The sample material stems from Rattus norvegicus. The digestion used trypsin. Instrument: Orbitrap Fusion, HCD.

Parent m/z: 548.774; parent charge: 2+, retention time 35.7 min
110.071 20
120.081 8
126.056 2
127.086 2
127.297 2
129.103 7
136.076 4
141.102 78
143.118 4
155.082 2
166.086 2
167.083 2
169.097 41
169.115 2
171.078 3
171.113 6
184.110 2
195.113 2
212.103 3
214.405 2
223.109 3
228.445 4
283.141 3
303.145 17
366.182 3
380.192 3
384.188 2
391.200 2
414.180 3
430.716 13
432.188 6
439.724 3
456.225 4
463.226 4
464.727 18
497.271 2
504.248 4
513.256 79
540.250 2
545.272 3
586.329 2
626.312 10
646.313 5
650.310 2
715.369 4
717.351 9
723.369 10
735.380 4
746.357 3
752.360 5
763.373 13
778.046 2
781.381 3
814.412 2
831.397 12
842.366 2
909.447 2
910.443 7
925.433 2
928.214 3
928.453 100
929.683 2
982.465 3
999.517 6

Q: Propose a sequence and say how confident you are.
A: APPNATLEHF (confidence 99%)

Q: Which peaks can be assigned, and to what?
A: [(110.07, "immonium H"), (120.08, "immonium F"), (141.10, "a_2"), (166.09, "y_1"), (169.10, "b_2"), (184.11, "PN-CO internal"), (195.11, "PP internal"), (212.10, "PN internal"), (283.14, "PNA internal"), (303.15, "y_2"), (380.19, "b_4"), (384.19, "PNAT internal"), (414.18, "y_3-H2O"), (432.19, "y_3"), (464.73, "y_8^2"), (497.27, "PNATL internal"), (504.25, "y_9-H2O^2"), (513.26, "y_9^2"), (545.27, "y_4"), (626.31, "PNATLE internal"), (646.31, "y_5"), (717.35, "y_6"), (831.40, "y_7"), (910.44, "y_8-H2O"), (928.45, "y_8")]

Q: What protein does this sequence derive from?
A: Ceramide synthase 2 (Cers2, Q3T1K1), residues 78 to 87.

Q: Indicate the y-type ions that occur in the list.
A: y1, y2, y3, y4, y5, y6, y7, y8 and y9.

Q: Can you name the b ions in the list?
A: b2 and b4.